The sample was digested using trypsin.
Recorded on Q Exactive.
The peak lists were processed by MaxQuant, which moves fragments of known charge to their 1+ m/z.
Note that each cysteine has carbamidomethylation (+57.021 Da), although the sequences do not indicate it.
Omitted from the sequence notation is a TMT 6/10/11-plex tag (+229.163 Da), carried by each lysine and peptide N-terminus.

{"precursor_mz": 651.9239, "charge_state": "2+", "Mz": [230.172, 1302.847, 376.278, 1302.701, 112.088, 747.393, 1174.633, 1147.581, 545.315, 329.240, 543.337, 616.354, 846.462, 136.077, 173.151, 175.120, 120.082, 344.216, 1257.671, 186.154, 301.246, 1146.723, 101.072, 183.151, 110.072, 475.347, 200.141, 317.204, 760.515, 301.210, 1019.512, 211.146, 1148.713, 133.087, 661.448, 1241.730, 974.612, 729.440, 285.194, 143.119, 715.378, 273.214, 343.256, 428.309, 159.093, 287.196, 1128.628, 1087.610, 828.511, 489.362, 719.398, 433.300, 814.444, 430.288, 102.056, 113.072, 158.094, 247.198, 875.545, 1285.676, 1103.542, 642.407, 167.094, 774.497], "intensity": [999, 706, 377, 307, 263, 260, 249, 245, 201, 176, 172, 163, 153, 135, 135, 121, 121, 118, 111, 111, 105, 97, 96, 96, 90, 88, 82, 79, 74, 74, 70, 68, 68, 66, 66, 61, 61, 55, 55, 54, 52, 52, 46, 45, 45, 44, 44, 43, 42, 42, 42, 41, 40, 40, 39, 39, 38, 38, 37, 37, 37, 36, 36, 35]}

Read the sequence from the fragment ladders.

The 2+ precursor at m/z 651.9239 corresponds to a neutral mass of 1301.833 Da.

Reading from the C-terminal end, the y series starts at water plus a proton (19.018):
y1 376.278: +357.260 = K(+229.16)
y2 475.347: +99.069 = V
y4 661.448: +186.101 = tentatively S + V, order unknown
y5 760.515: +99.067 = V
y6 875.545: +115.030 = D
y7 974.612: +99.067 = V
Last y -> MH+ (whole peptide): 328.23 = V with the terminal +229.16

Reading from the N-terminal end, the b series starts at a proton (1.007):
b1 329.240: +328.233 = V with the terminal +229.16
b2 428.309: +99.069 = V
b3 543.337: +115.028 = D
b4 642.407: +99.070 = V
b5 729.440: +87.033 = S
b6 828.511: +99.071 = V
Whole peptide (MH+, less water) minus the last b ion: 456.32 = tentatively K(+229.16) + V, order unknown

The peptide VVDVSVVK is the match, with a theoretical mass of 1301.832 Da.

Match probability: 99%
What each peak is:
230.172,intact tag
1302.847,parent
376.278,y1
329.240,b1
543.337,b3
301.246,a1
475.347,y2
760.515,y5
661.448,y4
974.612,y7
729.440,b5
428.309,b2
828.511,b6
875.545,y6
642.407,b4